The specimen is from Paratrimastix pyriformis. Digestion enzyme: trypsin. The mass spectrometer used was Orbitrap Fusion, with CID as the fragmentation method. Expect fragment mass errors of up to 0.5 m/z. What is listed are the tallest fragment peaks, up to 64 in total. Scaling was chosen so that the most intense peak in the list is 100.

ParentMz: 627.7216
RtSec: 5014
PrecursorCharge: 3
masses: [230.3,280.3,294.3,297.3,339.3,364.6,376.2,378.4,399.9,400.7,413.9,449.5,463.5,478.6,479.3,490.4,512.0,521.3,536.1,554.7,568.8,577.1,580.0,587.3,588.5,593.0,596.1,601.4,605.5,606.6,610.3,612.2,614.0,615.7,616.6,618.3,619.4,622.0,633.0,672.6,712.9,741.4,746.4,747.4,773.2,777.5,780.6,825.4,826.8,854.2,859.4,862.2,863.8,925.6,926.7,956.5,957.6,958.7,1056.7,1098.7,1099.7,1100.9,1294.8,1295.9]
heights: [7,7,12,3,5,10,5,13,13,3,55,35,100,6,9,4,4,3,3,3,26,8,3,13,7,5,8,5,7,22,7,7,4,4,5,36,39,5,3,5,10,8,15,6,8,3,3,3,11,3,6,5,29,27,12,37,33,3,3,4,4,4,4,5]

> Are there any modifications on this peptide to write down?
Yes. The peptide carries the following: a TMT 6/10/11-plex tag on the N-terminus and a TMT 6/10/11-plex tag on K1.

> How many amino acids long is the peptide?
13 amino acid residues.

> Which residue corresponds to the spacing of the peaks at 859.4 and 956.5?
A gap of 97.1 fits proline (P), residue mass 97.1.

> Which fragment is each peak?
463.5  b5++
413.9  b4++
956.5  y8
618.3  y5
925.6  b5
568.8  b7++
746.4  y6
587.3  b1
378.4  b3++
294.3  b1++
926.7  b5 M+1
588.5  b1 M+1
747.4  y6 M+1
859.4  y7
1294.8  y12
512.0  b6++
780.6  b11++
521.3  y4
854.2  b12++

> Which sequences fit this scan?
(tmt)-K(tmt)PAAVPLQPAQFR (near certain, 99%)

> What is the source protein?
Ribosome biogenesis protein NOP53 (PAPYR_1133, A0ABQ8UVJ4), residues 137 to 149.

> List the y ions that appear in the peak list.
y4, y5, y6, y7, y8 and y12.

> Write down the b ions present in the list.
b1, b3, b4, b5, b6, b7, b11 and b12.